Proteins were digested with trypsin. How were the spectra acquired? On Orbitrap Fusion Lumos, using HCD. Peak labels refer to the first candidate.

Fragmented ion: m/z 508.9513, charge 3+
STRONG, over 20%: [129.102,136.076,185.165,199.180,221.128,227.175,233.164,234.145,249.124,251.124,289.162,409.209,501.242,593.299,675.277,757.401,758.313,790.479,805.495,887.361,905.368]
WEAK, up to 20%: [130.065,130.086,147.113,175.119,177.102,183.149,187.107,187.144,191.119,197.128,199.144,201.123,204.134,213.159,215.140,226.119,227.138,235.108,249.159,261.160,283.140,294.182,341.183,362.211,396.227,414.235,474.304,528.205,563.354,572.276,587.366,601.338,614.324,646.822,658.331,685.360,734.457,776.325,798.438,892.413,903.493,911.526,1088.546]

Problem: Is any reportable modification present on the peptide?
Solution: No, none to report.

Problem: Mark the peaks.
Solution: y1 +R 175.12; y2 +N 289.16; y4 +PD 501.24; y4++ 251.12; y5 +L 614.32; y7 +DY 892.41; y9 +PV 1088.55; y10++ +P 593.30; b2 +LI 227.18; b8 911.53; a2 199.18; internal PPV 294.18; internal PPVD 409.21; internal PPVDYL 685.36; imm. Y 136.08

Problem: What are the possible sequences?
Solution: LIIPPVDYLPDNR
Estimated probability: 0.99

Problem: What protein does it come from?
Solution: USP6 N-terminal-like protein (USP6NL, Q92738), residues 722 to 734.

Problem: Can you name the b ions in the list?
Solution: b2 and b8.

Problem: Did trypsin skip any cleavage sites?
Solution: Missed cleavages: none.

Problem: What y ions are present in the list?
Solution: y1, y2, y4, y5, y7, y9 and y10.